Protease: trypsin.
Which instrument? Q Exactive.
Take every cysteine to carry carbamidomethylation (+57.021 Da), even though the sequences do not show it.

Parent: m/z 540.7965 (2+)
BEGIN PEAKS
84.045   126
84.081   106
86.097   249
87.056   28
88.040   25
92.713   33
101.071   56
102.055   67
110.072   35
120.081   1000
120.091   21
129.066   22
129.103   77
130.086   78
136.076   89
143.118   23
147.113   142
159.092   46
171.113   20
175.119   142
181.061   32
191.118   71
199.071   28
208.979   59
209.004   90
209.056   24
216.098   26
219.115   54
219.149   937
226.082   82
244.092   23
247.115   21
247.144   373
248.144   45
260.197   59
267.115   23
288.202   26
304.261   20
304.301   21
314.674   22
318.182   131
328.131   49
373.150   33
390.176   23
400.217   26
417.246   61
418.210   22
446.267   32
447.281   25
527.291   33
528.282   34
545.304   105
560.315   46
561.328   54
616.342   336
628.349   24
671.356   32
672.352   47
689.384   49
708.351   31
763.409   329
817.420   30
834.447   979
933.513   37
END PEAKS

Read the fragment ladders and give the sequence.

The precursor has m/z 540.7965 and charge 2+, which gives a neutral mass of 1079.578 Da.

Here is the y series, read from the C-terminus and starting from water plus a proton (19.018):
y1 175.119: +156.101 = R
y3 417.246: +242.127 = a gap consistent with E + L/I, or K + N
y4 545.304: +128.058 = Q
y5 616.342: +71.038 = A
y6 763.409: +147.067 = F
y7 834.447: +71.038 = A
y8 933.513: +99.066 = V
Difference between MH+ and the last y ion: 147.07 = F

The b-ion series, read from the N-terminus, with a start of 1.007 (one proton):
b2 247.144: +246.137 = a gap consistent with F + V
b3 318.182: +71.038 = A

That gives FVAFAQ[242.127 Da]R; these steps do not settle the rest.

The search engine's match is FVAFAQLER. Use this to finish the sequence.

- LE: calculated 242.127, observed 242.127
Whole peptide: calculated 1079.576 Da, measured 1079.578.

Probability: 99%
Peak labels: 120.081 imm(F); 834.447 y7; 219.149 a2; 247.144 b2; 616.342 y5; 763.409 y6; 86.097 imm(L/I); 175.119 y1; 318.182 b3; 84.045 imm(E-H2O); 545.304 y4; 191.118 int(AF-CO); 102.055 imm(E); 417.246 y3; 101.071 imm(Q); 219.115 int(AF); 933.513 y8; 528.282 y4-NH3; 527.291 y4-H2O; 817.420 y7-NH3; 400.217 y3-NH3; 143.118 int(VA-CO); 418.210 int(AFAQ); 171.113 int(VA)